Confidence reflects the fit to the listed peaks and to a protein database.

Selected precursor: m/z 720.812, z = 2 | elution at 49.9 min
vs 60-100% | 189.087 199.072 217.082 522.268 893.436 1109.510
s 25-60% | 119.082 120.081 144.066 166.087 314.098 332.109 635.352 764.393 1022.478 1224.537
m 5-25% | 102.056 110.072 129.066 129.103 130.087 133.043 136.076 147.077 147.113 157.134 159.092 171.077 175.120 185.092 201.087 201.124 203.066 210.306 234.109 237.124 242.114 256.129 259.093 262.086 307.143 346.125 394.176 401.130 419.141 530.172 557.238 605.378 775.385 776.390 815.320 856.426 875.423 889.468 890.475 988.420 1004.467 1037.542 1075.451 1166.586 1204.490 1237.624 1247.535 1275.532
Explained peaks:
893.436 y7
189.087 a2
217.082 b2
1109.510 y9
522.268 y4
199.072 b2-H2O
1224.537 y10
120.081 immonium F
1022.478 y8
314.098 b3-H2O
635.352 y5
764.393 y6
166.087 y1
332.109 b3
102.056 immonium E
401.130 b4-H2O
419.141 b4
1204.490 b10
203.066 int DS
530.172 b5-H2O
1075.451 b9
1004.467 y8-H2O
1275.532 b11
875.423 y7-H2O
259.093 int EE
201.087 int EA
1247.535 a11
237.124 y2
346.125 int SEE
Sequence: DTDSEEEIREAF
Certainty: 99%
Alternative assignments: none in contention
Monoisotopic mass: 1439.6052 Da | Explained intensity: 69% | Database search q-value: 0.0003

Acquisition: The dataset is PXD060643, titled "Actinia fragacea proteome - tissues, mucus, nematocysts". The origin of the sample is Actinia fragacea. Experimental condition: extract: SDT buffer protein extract, trypsin digest. The protease used was trypsin. Fragment spectra were generated by HCD and measured on Q Exactive HF.